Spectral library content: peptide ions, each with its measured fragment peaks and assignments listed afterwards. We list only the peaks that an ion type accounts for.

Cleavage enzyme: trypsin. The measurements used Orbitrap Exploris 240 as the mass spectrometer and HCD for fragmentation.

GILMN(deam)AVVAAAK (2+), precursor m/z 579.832
104.053 150 Imm-M
129.102 417 y1-H2O
130.086 243 y1-NH3
143.118 999 a2
147.113 380 y1
171.113 459 b2
200.139 319 y2-H2O
201.124 145 y2-NH3
284.197 337 b3
360.224 139 y4
459.293 136 y5
744.426 855 y8
875.467 622 y9
988.549 218 y10
Conf.: probable

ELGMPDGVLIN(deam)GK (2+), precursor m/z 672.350
102.055 336 a1
104.053 128 Imm-M
129.102 426 y1-H2O
147.113 168 y1
204.134 121 y2
215.139 431 a2
225.124 345 b2-H2O
243.134 125 b2
282.145 128 b3-H2O
300.156 567 b3
319.162 268 y3
369.177 119 internal-PDGV
432.246 168 y4
457.254 241 y9²⁺
482.261 173 internal-PDGVL
545.329 133 y5
595.348 133 internal-PDGVLI
701.421 120 y7
816.443 85 y8
895.496 105 y9-H2O
913.500 999 y9
1101.565 168 y11
Conf.: confident